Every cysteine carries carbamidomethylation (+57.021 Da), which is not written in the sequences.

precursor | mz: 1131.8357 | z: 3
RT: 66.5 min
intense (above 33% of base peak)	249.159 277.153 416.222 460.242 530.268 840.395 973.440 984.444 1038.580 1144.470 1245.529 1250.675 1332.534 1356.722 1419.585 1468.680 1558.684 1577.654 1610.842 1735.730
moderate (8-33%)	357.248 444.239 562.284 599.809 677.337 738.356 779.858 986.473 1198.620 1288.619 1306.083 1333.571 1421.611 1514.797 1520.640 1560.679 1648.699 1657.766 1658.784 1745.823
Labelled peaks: y4 at 416.222, y5 at 530.268, y6 at 677.337, y7 at 840.395, y9 at 984.444, y10 at 1144.470, y11 at 1245.529, y12 at 1332.534, y13 at 1419.585, y14 at 1520.640, y15 at 1577.654, y16 at 1648.699, y17 at 1735.730, b2 at 277.153, b5 at 562.284, b14 at 1558.684, b14 2+ at 779.858, b15 at 1657.766, a2 at 249.159, b15 isotope at 1658.784
Sequences that fit:
1. IYVDAVINHMCGNAVSAGTSSTCGSYFNPGSR with an M+1 precursor, 0.75

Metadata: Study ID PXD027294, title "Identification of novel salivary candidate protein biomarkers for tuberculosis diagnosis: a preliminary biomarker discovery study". Sample from Homo sapiens. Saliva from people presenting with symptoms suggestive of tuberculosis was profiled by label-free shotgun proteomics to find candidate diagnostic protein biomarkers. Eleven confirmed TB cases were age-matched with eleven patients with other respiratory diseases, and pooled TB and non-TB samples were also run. Sample details: material: saliva. For digestion, trypsin was used. For these measurements the instrument was Q Exactive and fragmentation was done by HCD.